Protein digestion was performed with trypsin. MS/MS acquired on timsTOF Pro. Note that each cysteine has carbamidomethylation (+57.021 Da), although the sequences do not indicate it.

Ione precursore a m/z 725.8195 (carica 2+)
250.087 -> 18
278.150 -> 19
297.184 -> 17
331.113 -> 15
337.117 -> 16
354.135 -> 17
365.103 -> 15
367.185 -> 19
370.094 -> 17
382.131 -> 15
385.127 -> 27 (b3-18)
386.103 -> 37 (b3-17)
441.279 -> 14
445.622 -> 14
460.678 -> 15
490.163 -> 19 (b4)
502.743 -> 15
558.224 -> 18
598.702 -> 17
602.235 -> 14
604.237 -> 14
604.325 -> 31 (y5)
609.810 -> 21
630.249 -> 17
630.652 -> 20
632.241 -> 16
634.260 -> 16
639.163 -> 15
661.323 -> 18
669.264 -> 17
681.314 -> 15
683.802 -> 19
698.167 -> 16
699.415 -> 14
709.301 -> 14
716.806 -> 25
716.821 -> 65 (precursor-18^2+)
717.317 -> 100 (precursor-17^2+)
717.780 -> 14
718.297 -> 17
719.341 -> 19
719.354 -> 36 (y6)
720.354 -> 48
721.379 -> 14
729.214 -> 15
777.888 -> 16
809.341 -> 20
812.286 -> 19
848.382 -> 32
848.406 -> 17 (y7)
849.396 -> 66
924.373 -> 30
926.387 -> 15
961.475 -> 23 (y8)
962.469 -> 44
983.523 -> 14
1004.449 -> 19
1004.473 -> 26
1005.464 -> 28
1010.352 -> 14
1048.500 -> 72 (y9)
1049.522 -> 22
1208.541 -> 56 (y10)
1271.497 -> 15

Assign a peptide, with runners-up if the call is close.
QNCSLEDSQIEK
Confidence: 99%

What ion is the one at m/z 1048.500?
The ion at m/z 1048.500 is y9, corresponding to the last 9 residues (SLEDSQIEK), charge 1+.

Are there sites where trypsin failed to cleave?
No missed sites.